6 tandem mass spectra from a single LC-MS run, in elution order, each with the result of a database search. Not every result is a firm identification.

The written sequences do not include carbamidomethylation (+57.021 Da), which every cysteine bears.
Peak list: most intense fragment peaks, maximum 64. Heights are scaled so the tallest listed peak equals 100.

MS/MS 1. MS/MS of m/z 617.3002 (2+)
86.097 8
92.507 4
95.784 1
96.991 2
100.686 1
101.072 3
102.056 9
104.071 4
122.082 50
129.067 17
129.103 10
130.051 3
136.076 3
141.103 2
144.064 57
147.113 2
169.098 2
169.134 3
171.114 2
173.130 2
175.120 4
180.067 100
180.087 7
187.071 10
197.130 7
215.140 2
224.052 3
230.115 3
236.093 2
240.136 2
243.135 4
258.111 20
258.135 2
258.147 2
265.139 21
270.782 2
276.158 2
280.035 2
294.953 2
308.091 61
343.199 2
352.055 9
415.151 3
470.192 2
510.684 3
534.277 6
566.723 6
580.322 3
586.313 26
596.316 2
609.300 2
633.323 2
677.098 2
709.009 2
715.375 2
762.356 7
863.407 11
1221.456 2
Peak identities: 258.111 -> b3; 129.067 -> b2; 863.407 -> y7; 129.103 -> y1-H2O; 102.056 -> imm(E); 86.097 -> imm(L/I); 762.356 -> y6; 230.115 -> a3; 101.072 -> a2; 147.113 -> y1; 258.147 -> y2-H2O; 276.158 -> y2
Top candidate: AGELTEEEVEK 0.85; something unlisted 0.15
Modified residues: none | Calculated monoisotopic mass: 1232.5772 Da | Intensity explained: 18%

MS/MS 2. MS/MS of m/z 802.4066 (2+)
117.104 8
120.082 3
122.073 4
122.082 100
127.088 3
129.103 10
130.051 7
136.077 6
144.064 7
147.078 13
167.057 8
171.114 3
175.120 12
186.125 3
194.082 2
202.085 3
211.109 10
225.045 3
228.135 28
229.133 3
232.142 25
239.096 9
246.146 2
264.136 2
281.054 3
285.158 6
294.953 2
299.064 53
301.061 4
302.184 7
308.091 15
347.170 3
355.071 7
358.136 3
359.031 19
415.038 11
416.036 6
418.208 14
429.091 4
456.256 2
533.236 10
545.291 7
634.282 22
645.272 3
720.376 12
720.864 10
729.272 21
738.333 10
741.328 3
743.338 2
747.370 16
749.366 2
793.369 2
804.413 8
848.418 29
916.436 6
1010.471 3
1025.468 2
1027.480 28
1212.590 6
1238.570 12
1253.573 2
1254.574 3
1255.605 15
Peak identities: none
Top candidate: no confident match

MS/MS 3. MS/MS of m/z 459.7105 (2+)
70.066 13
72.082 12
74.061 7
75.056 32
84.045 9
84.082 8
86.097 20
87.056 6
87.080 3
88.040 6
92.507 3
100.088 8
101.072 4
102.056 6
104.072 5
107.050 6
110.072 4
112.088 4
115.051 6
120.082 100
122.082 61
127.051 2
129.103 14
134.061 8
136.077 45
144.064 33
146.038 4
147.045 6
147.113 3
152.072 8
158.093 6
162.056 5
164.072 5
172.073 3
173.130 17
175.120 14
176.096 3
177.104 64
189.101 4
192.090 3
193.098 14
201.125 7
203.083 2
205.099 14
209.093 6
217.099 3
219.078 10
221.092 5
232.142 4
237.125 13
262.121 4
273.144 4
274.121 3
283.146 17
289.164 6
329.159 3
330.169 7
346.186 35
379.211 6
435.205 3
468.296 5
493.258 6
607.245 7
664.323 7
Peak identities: none
Top candidate: no confident match

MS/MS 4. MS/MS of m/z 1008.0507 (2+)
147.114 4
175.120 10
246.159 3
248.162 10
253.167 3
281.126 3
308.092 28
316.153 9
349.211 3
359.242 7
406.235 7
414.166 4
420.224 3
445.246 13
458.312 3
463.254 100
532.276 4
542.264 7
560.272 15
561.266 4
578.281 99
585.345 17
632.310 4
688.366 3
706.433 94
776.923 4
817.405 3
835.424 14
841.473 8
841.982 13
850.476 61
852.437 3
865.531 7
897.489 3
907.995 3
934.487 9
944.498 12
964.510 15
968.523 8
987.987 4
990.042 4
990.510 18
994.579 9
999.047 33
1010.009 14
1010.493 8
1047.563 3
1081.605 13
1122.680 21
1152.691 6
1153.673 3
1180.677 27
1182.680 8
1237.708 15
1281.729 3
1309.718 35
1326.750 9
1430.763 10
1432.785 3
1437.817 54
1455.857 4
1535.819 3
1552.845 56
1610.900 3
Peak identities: none
Top candidate: no confident match

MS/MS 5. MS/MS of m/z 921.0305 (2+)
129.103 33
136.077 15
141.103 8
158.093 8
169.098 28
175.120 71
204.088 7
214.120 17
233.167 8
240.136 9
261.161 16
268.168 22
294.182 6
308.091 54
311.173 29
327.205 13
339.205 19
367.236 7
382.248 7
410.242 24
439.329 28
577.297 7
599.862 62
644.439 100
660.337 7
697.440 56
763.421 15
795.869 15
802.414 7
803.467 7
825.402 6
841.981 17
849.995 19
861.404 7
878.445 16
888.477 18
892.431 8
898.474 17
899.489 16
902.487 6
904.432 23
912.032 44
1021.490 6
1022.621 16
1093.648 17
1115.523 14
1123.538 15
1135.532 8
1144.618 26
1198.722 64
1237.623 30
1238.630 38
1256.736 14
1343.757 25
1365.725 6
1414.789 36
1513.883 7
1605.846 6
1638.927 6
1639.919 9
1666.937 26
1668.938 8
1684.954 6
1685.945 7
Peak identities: none
Top candidate: not identified

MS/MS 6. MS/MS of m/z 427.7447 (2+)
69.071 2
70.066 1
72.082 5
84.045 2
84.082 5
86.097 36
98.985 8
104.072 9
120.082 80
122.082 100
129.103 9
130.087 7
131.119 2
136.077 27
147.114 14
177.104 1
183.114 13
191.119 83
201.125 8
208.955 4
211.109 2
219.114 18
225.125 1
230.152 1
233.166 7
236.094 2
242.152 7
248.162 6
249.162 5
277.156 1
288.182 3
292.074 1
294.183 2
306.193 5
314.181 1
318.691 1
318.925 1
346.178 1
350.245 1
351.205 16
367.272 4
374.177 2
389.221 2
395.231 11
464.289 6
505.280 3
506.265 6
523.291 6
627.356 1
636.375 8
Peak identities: 191.119 -> a2; 120.082 -> imm(F); 86.097 -> imm(L/I); 136.077 -> imm(Y); 219.114 -> b2; 147.114 -> y1; 129.103 -> y1-H2O; 636.375 -> y5; 130.087 -> y1-NH3; 523.291 -> y4; 506.265 -> y4-NH3; 84.082 -> imm(K-NH3); 72.082 -> imm(V); 505.280 -> y4-H2O; 318.691 -> y5++
Top candidate: FAINVYK 0.35; something unlisted 0.65

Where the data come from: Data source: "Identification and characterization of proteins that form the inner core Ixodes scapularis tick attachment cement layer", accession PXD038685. Organisms in this study: Ixodes scapularis and Oryctolagus cuniculus. Digestion was done with trypsin. The instrument used was Q Exactive HF.